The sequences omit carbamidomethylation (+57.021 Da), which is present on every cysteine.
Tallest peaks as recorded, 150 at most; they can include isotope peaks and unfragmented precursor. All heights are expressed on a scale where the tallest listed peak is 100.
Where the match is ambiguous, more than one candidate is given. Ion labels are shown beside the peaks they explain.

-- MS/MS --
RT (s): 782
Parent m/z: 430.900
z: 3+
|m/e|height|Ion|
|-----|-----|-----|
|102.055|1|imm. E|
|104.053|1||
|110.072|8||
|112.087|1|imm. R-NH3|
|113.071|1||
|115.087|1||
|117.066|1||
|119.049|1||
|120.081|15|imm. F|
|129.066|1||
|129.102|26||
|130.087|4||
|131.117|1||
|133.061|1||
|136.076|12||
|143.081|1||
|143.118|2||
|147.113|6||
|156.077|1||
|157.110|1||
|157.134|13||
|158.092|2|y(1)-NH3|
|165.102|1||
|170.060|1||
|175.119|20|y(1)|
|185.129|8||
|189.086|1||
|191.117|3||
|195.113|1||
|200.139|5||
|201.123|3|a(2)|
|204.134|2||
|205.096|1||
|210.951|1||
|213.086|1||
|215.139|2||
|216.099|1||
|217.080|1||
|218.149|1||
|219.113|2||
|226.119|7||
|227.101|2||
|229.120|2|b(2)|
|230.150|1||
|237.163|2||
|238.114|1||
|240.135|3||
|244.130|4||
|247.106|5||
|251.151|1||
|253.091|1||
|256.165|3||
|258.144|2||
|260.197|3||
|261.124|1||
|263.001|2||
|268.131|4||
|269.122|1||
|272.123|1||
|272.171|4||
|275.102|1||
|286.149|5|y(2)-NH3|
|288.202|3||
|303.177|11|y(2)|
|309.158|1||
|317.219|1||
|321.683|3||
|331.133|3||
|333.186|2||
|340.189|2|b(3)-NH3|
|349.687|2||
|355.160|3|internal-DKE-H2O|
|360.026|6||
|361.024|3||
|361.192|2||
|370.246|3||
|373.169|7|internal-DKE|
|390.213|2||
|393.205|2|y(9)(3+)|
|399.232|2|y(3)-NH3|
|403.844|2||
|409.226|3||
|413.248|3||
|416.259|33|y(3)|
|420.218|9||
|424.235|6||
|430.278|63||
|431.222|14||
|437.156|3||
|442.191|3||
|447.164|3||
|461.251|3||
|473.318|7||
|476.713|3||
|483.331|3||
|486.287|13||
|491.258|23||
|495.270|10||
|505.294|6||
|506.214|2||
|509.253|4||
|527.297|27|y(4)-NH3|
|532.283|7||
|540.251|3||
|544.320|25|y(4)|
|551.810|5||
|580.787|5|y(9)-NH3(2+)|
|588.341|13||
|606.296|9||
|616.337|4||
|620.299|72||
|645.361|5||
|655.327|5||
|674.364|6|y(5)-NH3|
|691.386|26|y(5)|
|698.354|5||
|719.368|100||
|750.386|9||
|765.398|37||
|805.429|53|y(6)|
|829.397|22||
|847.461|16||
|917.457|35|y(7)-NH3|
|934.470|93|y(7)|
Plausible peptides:
* IDKENFQIQR | 99%
Mods: none
Formula: C56H91N17O18
Calculated monoisotopic mass: 1289.6728 Da
Intensity explained: 35%
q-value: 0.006
Measured neutral mass: 1289.678 Da
Order not shown by the fragments: none

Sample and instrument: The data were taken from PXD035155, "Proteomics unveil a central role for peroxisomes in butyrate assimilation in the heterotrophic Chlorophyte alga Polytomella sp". The sample is from Polytomella sp. SAG 198.80. Conditions of this sample: strain: SAG 198.80; material: cells; medium: HBP medium with butyrate (1 gC/L); time: exponential growth phase. Proteolytic enzyme: trypsin. Instrument used: Q Exactive HF.